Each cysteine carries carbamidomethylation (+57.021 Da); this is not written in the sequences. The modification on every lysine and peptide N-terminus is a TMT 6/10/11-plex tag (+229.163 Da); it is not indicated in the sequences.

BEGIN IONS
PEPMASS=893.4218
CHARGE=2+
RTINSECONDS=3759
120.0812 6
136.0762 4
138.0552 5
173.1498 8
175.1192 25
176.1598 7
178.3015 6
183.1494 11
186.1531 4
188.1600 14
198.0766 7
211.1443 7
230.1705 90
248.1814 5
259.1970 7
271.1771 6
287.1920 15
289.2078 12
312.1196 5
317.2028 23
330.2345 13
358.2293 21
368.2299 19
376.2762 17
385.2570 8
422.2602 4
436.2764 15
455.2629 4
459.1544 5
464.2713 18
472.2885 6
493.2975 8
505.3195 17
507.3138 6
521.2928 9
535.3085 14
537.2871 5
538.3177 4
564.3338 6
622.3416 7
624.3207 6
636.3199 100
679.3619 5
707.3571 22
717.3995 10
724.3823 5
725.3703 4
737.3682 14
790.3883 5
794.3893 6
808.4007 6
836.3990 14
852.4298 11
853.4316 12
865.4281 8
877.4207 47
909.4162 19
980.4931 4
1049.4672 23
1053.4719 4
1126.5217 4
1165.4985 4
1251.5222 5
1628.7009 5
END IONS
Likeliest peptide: SFASDGDSGTCSPLR
Reliability: near certain
Share of listed intensity explained: 47%; Bonds covered: 12 of 14; From protein: Alpha-adducin (Add1, Q9QYC0); Residues: 420-434; Taxon: Mus musculus; Precursor neutral mass: 1784.829 Da; Order not shown by the fragments: T10-C11, P13-L14
Assignments: 175.1192 -> y1 | 385.2570 -> y3 | 472.2885 -> y4 | 790.3883 -> y7 | 877.4207 -> y8 | 1049.4672 -> y10 | 1251.5222 -> y12 | 317.2028 -> b1 | 464.2713 -> b2 | 535.3085 -> b3 | 622.3416 -> b4 | 737.3682 -> b5 | 794.3893 -> b6 | 909.4162 -> b7 | 1053.4719 -> b9 | 271.1771 -> y2-NH3 | 368.2299 -> y3-NH3 | 455.2629 -> y4-NH3 | 289.2078 -> a1 | 436.2764 -> a2 | 507.3138 -> a3 | 120.0812 -> imm F | 230.1705 -> whole tag

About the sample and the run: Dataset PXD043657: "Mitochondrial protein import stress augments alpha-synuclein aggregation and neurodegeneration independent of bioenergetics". Biological source: Mus musculus. The digesting enzyme was trypsin. Recorded on Orbitrap Fusion Lumos.